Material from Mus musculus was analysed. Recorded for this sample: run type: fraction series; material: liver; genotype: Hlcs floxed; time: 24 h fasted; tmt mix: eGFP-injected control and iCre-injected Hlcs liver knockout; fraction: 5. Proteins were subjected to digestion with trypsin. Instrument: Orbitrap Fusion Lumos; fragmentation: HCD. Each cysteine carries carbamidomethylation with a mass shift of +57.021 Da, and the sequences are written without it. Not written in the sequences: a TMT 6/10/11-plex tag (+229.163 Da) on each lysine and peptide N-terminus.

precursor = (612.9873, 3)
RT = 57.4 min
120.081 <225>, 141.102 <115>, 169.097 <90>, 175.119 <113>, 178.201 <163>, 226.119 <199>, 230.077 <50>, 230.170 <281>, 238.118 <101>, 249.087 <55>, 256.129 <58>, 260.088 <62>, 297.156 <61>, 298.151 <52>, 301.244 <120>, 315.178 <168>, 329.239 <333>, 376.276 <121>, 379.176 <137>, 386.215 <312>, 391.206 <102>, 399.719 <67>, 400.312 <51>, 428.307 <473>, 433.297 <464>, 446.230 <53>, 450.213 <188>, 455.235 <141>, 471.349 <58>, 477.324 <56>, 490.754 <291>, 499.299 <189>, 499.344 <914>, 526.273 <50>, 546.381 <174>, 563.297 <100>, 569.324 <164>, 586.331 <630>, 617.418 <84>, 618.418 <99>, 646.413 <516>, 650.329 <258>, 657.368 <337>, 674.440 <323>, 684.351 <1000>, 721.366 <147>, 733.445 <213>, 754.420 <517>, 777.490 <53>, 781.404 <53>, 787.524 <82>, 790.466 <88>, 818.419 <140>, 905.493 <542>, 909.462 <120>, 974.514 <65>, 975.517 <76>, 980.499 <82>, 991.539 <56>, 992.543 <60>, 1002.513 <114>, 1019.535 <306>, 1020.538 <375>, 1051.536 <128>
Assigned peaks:
b3: 499.344
y6-CH4SO: 586.331
b7: 905.493
y8-CH4SO: 754.420
b4: 646.413
b2: 428.307
b8+i: 1020.538
y7-CH4SO: 657.368
b1: 329.239
y4-CH4SO: 386.215
b8: 1019.535
whole tag: 230.170
y6: 650.329
immonium F: 120.081
b5: 733.445
y5-CH4SO: 499.299
y4: 450.213
y3-CH4SO: 315.178
y7: 721.366
y8: 818.419
y3: 379.176
a1: 301.244
b8-NH3: 1002.513
y1: 175.119
internal-PAS-H2O: 238.118
y5: 563.297
a4: 618.418
b6: 790.466
internal-SGD: 260.088
a8+i: 992.543
internal-PAS: 256.129
a3: 471.349
a8: 991.539
a2: 400.312
Candidates:
  VVAFSGDNPASLAGM(ox)R (0.99)
Formula: C76[13C]4H130N21[15N]O25S
Calculated monoisotopic mass: 1835.9403 Da
Backbone bonds with an ion: 14 of 15
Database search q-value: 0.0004
Protein: Xylulose kinase (Xylb, Q3TNA1)
Position in protein: 289-304
Organism: Mus musculus
Precursor neutral mass: 1835.940 Da
Probably co-isolated: GPGQDPQAALGALGK/3 at m/z 613.36, with y1 376.276, y2 433.297, y3 546.381, b4 569.324, y4 617.418, y5 674.440, b5 684.351, b6 781.404, y6 787.524, b7 909.462, b8 980.499, b9 1051.536